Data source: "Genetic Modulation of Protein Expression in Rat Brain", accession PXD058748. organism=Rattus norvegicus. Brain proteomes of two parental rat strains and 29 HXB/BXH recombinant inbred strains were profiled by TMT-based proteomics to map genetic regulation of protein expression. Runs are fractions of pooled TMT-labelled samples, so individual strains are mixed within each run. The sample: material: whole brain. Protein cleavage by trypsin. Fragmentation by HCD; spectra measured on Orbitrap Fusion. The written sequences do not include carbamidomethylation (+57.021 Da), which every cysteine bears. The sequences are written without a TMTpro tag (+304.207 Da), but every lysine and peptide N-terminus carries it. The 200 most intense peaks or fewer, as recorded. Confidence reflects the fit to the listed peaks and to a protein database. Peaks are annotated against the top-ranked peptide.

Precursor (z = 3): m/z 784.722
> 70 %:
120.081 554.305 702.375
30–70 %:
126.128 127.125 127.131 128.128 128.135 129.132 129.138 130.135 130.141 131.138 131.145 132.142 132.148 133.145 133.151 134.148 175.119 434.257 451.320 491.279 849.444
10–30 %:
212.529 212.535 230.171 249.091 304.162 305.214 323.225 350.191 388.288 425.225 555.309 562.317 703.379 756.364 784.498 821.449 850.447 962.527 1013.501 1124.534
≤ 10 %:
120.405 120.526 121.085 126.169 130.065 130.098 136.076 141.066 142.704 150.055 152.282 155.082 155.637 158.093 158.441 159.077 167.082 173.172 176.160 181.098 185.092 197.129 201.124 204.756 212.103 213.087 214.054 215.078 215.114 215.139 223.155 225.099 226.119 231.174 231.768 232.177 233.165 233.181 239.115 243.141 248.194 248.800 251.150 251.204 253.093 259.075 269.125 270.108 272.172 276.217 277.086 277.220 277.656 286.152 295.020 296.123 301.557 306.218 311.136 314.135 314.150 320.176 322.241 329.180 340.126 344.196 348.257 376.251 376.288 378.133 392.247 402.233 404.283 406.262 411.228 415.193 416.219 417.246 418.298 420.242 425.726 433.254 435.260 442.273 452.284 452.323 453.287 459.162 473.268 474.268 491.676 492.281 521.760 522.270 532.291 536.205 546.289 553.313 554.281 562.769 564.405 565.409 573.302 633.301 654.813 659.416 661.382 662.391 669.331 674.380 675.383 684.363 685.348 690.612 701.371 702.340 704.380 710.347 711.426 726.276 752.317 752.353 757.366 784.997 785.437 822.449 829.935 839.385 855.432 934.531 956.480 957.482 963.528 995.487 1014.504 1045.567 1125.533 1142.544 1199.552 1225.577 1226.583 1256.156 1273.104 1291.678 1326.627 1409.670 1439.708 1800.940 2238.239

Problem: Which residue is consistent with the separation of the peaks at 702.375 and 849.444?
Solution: The gap equals 147.069 and corresponds to phenylalanine (F), which has a residue mass of 147.068.

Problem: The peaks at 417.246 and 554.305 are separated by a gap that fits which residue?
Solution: The gap amounts to 137.059; the matching residue is histidine (H) at residue mass 137.059.

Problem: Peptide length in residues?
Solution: 18 residues in total.

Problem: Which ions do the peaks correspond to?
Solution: 175.119 y1 +R, 304.162 y2 +E, 417.246 y3 +I, 554.305 y4 +H, 277.656 y4²⁺, 669.331 y5 +D, 756.364 y6 +S, 855.432 y7 +V, 956.480 y8 +T, 1013.501 y9 +G, 1142.544 y10 +E, 752.353 y13²⁺ +ITM[Oxidation], 434.257 b1 +E, 491.279 b2 +G, 702.375 b4 +PN, 849.444 b5 +F, 962.527 b6 +I, 158.093 y1-NH3, 286.152 y2-H2O, 995.487 y9-H2O, 1124.534 y10-H2O, 562.769 y10-H2O²⁺, 1225.577 y11-CH4SO, 1326.627 y12-CH4SO, 1439.708 y13-CH4SO, 473.268 b2-H2O, 684.363 b4-H2O, 685.348 b4-NH3, 1045.567 b7-H2O, 406.262 a1, 674.380 a4, 821.449 a5, 934.531 a6, 141.066 internal GT-H2O, 155.082 internal GP, 159.077 internal GT, 197.129 internal IT-H2O, 201.124 internal TV, 212.103 internal PN, 215.139 internal IT, 223.155 internal HI-CO, 225.099 internal DH-CO, 249.091 internal TM[Oxidation], 251.150 internal HI, 253.093 internal DH, 259.075 internal M[Oxidation]E-H2O, 269.125 internal GPN, 277.086 internal M[Oxidation]E, 340.126 internal SDH, 378.133 internal TM[Oxidation]E, 573.302 internal PNFIT, 120.081 F immonium, 305.214 tag ion, 126.128 reporter ion, 127.125 reporter ion, 127.131 reporter ion, 128.128 reporter ion, 128.135 reporter ion, 129.132 reporter ion, 129.138 reporter ion, 130.135 reporter ion, 130.141 reporter ion, 131.138 reporter ion, 131.145 reporter ion, 132.142 reporter ion, 132.148 reporter ion, 133.145 reporter ion, 133.151 reporter ion, 134.148 reporter ion, 121.085 F immonium M+1, 306.218 tag ion M+1, 435.260 b1 M+1, 474.268 b2-H2O M+1, 492.281 b2 M+1, 555.309 y4 M+1, 675.383 a4 M+1, 703.379 b4 M+1, 704.380 b4 M+2, 757.366 y6 M+1, 822.449 a5 M+1, 850.447 b5 M+1, 957.482 y8 M+1, 963.528 b6 M+1, 1014.504 y9 M+1, 1125.533 y10-H2O M+1, 1226.583 y11-CH4SO M+1

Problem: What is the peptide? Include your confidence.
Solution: EGPNFITM[Oxidation]EGTVSDHIER (99%)

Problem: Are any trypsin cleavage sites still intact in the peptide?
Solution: Count: 0.